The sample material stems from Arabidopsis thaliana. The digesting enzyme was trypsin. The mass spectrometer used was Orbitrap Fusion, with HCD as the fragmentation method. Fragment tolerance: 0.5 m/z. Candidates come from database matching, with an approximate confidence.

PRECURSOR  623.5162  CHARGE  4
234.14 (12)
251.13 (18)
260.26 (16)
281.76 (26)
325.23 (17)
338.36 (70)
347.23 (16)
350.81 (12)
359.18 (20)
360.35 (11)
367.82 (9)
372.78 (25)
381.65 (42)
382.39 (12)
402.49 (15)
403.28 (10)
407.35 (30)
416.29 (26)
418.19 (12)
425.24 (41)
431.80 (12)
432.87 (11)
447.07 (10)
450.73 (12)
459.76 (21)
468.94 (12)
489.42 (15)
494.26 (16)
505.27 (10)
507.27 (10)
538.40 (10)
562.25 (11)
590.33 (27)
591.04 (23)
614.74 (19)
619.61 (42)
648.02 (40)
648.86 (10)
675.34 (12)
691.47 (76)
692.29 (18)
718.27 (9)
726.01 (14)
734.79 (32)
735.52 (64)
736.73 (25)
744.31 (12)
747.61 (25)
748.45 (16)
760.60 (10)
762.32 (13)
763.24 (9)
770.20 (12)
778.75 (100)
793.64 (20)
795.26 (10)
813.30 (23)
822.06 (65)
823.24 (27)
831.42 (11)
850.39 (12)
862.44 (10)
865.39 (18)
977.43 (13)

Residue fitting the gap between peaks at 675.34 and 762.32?
Observed difference: 86.98. Matching residue: serine (S). Residue mass: 87.03.

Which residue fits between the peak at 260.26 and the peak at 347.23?
That is a gap of 86.97, so it matches serine (S) (residue mass 87.03).

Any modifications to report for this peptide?
No modification to report.

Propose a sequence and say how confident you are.
1. IHGHDDSSSSSSDSDDDKNSASLK	very high, 99%

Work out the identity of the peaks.
260.26,y_2
338.36,b_6²⁺
347.23,y_3
381.65,b_7²⁺
425.24,b_8²⁺
468.94,b_9²⁺
505.27,y_5
619.61,y_6
648.02,y_12²⁺
675.34,b_6
691.47,y_13²⁺
734.79,y_14²⁺
747.61,y_7
762.32,b_7
778.75,y_15²⁺
822.06,y_16²⁺
831.42,b_8-H2O
862.44,y_8
977.43,y_9

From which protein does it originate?
Reticulon-like protein B3 (RTNLB3, Q9SH59), residues 19 to 42; the same sequence is also encoded elsewhere (other genes: 2).

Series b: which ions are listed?
b6, b7, b8 and b9.

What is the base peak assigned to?
The ion y_15²⁺ accounts for m/z 778.75: the last 15 residues (SSSDSDDDKNSASLK), charge 2+.

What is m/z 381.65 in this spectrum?
Identity of m/z 381.65: b_7²⁺ - the first 7 residues (IHGHDDS), charge 2+.